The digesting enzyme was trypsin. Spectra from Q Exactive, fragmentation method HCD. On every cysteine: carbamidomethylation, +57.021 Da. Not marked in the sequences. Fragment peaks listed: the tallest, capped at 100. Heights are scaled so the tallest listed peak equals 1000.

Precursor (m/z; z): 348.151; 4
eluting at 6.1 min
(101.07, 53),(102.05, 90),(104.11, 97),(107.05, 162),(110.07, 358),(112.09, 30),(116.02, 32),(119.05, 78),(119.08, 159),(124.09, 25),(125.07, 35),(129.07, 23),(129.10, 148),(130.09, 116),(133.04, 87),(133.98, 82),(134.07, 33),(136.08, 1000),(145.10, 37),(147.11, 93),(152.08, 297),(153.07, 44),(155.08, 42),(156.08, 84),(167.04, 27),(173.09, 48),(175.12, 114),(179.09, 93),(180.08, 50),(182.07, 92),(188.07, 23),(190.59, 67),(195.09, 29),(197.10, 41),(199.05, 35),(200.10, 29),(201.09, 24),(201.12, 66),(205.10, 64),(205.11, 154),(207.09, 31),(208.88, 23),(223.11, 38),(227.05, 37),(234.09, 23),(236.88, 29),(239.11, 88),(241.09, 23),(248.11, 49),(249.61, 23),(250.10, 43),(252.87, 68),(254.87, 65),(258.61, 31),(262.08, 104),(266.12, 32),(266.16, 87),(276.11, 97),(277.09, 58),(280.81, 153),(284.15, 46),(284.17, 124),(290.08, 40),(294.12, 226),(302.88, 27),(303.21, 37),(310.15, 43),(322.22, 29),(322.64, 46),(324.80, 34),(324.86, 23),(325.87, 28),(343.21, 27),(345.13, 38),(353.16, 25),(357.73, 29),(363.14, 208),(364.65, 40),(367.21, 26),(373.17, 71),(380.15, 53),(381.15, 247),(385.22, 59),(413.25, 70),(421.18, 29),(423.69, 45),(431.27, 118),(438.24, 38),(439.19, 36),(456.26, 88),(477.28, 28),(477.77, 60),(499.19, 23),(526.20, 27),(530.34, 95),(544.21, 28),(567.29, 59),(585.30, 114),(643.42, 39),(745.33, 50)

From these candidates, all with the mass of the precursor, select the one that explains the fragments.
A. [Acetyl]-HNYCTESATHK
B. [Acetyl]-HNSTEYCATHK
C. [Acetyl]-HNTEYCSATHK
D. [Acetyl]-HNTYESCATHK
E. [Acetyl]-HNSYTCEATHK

E

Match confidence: probable, 85%
What each peak is:
102.05,immonium E
110.07,immonium H
129.10,y1-H2O+
130.09,y1-NH3+
133.04,immonium C(cam)
136.08,immonium Y
145.10,int AT-CO
147.11,y1+
152.08,a1+
155.08,int AT-H2O
173.09,int AT
180.08,b1+
182.07,b3-H2O++
201.09,int EA
234.09,int TC-CO
239.11,int TH
262.08,int TC
266.12,a2+
266.16,y2-H2O+
276.11,b2-H2O+
277.09,b2-NH3+
284.15,y5-H2O++
284.17,y2+
290.08,int CE
294.12,b2+
310.15,int ATH
353.16,a3+
363.14,b3-H2O+
364.65,y6-NH3++
367.21,y3-H2O+
373.17,y6++
381.15,b3+
385.22,y3+
423.69,y7++
438.24,y4-H2O+
439.19,int EATH
456.26,y4+
526.20,b4-H2O+
544.21,b4+
567.29,y5-H2O+
585.30,y5+
745.33,y6+